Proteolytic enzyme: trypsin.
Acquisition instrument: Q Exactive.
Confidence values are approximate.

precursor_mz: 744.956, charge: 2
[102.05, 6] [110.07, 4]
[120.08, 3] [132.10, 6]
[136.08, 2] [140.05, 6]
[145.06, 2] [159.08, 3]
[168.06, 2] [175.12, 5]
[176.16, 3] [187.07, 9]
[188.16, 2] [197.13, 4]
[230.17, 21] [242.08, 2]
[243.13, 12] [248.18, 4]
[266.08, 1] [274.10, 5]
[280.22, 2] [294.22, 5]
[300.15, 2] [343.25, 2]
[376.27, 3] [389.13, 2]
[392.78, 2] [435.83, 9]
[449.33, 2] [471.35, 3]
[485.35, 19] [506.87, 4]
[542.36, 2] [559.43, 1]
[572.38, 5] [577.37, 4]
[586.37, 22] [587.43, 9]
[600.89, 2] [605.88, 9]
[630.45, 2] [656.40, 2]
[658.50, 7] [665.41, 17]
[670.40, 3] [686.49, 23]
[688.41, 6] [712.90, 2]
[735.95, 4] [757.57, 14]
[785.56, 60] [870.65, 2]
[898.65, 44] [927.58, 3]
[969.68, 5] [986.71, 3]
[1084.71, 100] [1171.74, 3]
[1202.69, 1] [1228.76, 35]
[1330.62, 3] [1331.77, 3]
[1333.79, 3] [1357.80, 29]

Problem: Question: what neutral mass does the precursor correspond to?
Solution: With 1.00728 as the proton mass, (m/z − 1.00728) × 2 = 1487.897 Da.

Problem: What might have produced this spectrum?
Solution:
  [TMT6plex]-K[TMT6plex]VVIADSGEL (99%)

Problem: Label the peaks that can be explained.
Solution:
m/z 132.10: y1
m/z 587.43: b1
m/z 686.49: b2
m/z 785.56: b3
m/z 898.65: b4
m/z 969.68: b5
m/z 485.35: b5^2+
m/z 1084.71: b6
m/z 1171.74: b7
m/z 586.37: b7^2+
m/z 1228.76: b8
m/z 1357.80: b9
m/z 243.13: y2-H2O
m/z 300.15: y3-H2O
m/z 577.37: b7-H2O^2+
m/z 605.88: b8-H2O^2+
m/z 670.40: b9-H2O^2+
m/z 559.43: a1
m/z 658.50: a2
m/z 757.57: a3
m/z 870.65: a4
m/z 735.95: prec-H2O^2+
m/z 145.06: internal SG
m/z 159.08: internal AD-CO
m/z 187.07: internal AD
m/z 274.10: internal ADS
m/z 389.13: internal DSGE
m/z 102.05: immonium E
m/z 230.17: intact tag

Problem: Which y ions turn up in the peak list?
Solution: y1.

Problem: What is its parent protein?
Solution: Peptidyl-prolyl cis-trans isomerase (NEMVEDRAFT_v1g237586, A7SXN2), residues 154 to 163.